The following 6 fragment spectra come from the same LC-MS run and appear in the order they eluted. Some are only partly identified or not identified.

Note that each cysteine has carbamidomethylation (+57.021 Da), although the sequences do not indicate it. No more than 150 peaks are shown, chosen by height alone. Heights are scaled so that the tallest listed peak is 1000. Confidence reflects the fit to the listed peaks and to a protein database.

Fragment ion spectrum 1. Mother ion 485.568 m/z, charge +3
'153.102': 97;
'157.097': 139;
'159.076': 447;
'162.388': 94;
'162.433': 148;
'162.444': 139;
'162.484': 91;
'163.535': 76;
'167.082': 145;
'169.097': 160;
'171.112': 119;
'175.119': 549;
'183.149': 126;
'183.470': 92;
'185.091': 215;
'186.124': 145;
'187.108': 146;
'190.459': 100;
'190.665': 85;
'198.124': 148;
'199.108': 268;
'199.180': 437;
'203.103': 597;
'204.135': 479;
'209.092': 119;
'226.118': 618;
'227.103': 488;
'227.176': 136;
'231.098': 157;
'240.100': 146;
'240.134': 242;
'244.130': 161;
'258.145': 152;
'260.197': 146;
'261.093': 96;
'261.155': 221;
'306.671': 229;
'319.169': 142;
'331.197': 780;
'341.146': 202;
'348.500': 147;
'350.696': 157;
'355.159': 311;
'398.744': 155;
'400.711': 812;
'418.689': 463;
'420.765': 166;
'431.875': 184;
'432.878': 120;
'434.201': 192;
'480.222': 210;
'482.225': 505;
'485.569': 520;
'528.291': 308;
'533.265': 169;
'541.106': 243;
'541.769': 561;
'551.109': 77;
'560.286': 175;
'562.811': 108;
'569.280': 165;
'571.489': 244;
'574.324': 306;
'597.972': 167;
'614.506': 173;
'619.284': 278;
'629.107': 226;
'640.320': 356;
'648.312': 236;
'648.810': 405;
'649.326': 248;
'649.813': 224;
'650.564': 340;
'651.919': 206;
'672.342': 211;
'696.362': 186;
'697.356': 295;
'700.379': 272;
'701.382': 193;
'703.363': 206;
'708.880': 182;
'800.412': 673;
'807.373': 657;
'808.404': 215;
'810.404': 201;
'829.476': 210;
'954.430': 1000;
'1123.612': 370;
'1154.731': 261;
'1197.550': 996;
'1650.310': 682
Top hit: SAVDKFSTHYDGK
Est. probability: 99%
Modified residues: none
Matched intensity: 28%
Backbone bonds with an ion: 8 of 12
Residues the ladder does not order: S1-A2, S7-T8, Y10-D11, G12-K13
Ion assignments:
159.076	b2
186.124	y2-H2O
187.108	y2-NH3
204.135	y2
240.134	b3-H2O
258.145	b3
355.159	b4-H2O
432.878	y11^3
482.225	y4
485.569	p^3
541.769	y9^2
619.284	y5
648.810	y11^2
807.373	y7
954.430	y8
1197.550	y10

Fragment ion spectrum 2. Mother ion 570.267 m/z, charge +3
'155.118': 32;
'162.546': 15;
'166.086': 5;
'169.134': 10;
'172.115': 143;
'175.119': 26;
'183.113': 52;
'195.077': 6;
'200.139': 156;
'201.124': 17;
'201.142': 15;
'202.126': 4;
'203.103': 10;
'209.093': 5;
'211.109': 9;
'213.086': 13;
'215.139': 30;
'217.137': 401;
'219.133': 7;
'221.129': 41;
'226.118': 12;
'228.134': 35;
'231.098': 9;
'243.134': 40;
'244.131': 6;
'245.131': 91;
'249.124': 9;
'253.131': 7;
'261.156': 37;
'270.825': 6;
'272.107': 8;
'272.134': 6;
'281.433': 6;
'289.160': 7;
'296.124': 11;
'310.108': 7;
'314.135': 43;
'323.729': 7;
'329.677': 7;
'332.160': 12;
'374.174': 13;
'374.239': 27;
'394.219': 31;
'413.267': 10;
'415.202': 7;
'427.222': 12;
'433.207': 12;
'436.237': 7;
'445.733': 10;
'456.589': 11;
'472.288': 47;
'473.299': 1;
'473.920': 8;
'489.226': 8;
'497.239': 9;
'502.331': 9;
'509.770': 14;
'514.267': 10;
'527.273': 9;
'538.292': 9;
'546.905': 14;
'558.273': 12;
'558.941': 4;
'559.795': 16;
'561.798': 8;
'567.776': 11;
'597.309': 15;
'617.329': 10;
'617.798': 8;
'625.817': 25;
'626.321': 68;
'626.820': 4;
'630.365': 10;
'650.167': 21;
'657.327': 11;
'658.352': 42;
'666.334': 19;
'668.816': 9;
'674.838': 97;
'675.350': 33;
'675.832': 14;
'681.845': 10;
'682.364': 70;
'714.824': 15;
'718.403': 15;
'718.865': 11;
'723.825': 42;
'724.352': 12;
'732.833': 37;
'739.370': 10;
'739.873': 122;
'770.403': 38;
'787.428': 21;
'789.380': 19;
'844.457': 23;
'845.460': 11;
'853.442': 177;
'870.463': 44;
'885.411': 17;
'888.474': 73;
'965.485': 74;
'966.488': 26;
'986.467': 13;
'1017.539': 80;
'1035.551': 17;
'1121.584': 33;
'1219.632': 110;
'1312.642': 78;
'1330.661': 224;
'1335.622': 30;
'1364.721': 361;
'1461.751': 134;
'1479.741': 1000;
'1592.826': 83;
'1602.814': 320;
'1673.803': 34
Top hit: MLETTFTS(+79.97)SEKLNK
Est. probability: 85%
Alternatives: MLETTFTSS(+79.97)EKLNK (10%)
Modified residues: phosphorylation on S8
Matched intensity: 17%
Backbone bonds with an ion: 10 of 13
Residues the ladder does not order: T5-F6, S9-E10, N13-K14
Ion assignments (best match):
217.137	a2
244.131	y2-NH3
245.131	b2
261.156	y2
374.174	b3
374.239	y3
394.219	y7-H3PO4^2
502.331	y4
617.798	y10^2
675.832	b12-H3PO4^2
718.403	y6
723.825	y12-H2O^2
732.833	y12^2
787.428	y7-H3PO4
789.380	y13^2
885.411	y7
888.474	y8-H3PO4
986.467	y8
1035.551	y9-H3PO4
1335.622	y11

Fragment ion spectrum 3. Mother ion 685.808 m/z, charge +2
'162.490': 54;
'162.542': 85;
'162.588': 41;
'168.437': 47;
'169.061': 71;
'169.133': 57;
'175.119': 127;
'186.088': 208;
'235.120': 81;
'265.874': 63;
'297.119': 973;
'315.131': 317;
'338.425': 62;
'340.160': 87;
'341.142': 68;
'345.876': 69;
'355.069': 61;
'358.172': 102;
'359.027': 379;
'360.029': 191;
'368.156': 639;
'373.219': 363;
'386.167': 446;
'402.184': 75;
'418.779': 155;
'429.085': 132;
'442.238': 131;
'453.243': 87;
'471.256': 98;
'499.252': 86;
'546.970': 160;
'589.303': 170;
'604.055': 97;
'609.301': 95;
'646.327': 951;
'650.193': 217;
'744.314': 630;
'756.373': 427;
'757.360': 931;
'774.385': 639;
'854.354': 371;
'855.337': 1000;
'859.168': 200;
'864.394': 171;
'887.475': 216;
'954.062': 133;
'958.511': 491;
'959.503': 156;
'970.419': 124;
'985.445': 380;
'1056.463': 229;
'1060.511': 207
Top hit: EGQAIQGFS(+79.97)PTR
Est. probability: 99%
Modified residues: phosphorylation on S9
Matched intensity: 64%
Backbone bonds with an ion: 6 of 11
Residues the ladder does not order: E1-Q3, G7-S9, P10-T11
Ion assignments:
169.061	b2-H2O
175.119	y1
186.088	int(GQ)
297.119	b3-H2O
315.131	b3
358.172	a4
368.156	b4-H2O
373.219	y3
386.167	b4
442.238	y4-H3PO4
471.256	a5
499.252	b5
589.303	y5-H3PO4
609.301	b6-H2O
646.327	y6-H3PO4
744.314	y6
774.385	y7-H3PO4
854.354	y7-H2O
855.337	y7-NH3
887.475	y8-H3PO4
958.511	y9-H3PO4
985.445	y8

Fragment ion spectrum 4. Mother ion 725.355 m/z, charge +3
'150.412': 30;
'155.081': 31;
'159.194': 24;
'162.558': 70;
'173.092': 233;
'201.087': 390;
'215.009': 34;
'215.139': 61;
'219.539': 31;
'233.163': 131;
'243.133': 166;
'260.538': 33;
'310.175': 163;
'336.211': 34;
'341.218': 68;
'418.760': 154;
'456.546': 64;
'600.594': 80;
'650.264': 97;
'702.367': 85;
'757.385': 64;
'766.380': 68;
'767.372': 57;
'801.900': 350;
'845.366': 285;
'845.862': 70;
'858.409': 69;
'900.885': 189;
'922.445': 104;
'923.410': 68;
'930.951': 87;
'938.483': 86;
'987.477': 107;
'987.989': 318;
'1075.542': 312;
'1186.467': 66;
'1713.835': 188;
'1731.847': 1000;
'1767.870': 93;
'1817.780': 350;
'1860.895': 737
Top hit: AELEEAEDLVHEEELKYK
Est. probability: 90%
Modified residues: none
Matched intensity: 62%
Backbone bonds with an ion: 8 of 17
Residues the ladder does not order: A1-E2, E7-V10, E12-K16, Y17-K18
Ion assignments:
173.092	a2
201.087	b2
215.139	int(EL-CO)
243.133	int(EL)
310.175	y2
757.385	y12-H2O^2
766.380	y12^2
801.900	y13^2
922.445	y15-NH3^2
930.951	y15^2
938.483	y7
987.477	y16^2
1075.542	y8
1713.835	y14-H2O
1731.847	y14
1860.895	y15

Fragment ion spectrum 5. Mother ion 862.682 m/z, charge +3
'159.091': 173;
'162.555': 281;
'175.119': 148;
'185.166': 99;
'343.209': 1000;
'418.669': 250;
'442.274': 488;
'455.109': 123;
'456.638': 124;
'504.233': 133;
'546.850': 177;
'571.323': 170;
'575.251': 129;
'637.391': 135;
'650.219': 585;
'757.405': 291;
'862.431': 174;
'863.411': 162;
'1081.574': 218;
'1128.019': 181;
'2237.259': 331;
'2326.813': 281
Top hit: IVDSCVQT(+79.97)DDEDQDEWEVPAR
Est. probability: 75%
Alternatives: IVDS(+79.97)CVQTDDEDQDEWEVPAR (15%)
Ion assignments (best match):
159.091	imm. W
175.119	y1
185.166	a2
343.209	y3
442.274	y4
571.323	y5
575.251	b5
757.405	y6

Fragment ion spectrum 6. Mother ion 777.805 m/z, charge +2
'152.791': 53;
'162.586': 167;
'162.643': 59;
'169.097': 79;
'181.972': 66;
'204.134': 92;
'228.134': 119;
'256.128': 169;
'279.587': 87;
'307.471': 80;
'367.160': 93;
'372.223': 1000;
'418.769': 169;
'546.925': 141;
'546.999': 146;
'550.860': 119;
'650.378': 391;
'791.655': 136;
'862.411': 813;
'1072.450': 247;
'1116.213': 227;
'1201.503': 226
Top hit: S(+79.97)SVEMDCFFPAGK
Est. probability: 60%
Alternatives: SS(+79.97)VEMDCFFPAGK (30%)
Ion assignments (best match):
204.134	y2
256.128	b3-H3PO4
372.223	y4
1072.450	y9
1201.503	y10

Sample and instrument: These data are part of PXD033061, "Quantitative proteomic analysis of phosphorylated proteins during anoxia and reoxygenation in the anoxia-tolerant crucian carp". Species of origin: Carassius carassius. Sample details: material: brain; extract: phosphopeptides (TiO2 enrichment). Proteolysis: trypsin. Instrument used: Q Exactive.